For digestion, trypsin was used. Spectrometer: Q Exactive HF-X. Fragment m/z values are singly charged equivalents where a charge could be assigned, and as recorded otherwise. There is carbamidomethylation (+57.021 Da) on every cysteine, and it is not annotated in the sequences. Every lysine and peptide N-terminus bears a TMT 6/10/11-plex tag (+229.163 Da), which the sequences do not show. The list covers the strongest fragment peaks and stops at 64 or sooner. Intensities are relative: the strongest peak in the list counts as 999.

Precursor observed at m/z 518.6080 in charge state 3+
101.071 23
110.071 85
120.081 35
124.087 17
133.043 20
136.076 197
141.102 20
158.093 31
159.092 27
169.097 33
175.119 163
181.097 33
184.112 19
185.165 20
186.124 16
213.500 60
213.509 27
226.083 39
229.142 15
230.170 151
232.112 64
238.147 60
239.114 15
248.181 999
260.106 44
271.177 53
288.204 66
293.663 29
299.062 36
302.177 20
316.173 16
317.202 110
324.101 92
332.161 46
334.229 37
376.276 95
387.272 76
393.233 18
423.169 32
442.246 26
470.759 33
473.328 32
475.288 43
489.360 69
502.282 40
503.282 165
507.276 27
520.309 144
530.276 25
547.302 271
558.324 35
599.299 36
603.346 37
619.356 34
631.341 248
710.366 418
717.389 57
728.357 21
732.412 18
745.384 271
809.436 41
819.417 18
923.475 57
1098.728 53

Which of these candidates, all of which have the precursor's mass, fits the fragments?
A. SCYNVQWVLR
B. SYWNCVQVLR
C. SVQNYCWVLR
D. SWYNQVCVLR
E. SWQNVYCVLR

The answer is E. Number of matched b and y ions: 4 for A, 4 for B, 4 for C, 6 for D and 11 for E.

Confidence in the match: 99%
Fragment annotation:
101.071 → immonium Q
133.043 → immonium C(cam)
136.076 → immonium Y
158.093 → y1-NH3
159.092 → immonium W
175.119 → y1
230.170 → tag ion
232.112 → internal-CV-CO
260.106 → internal-CV
271.177 → y2-NH3
288.204 → y2
317.202 → b1
324.101 → internal-YC
387.272 → y3
423.169 → internal-VYC
475.288 → a2
503.282 → b2
530.276 → y4-NH3
547.302 → y4
603.346 → a3
631.341 → b3
710.366 → y5
717.389 → a4
728.357 → b4-NH3
745.384 → b4
809.436 → y6
923.475 → y7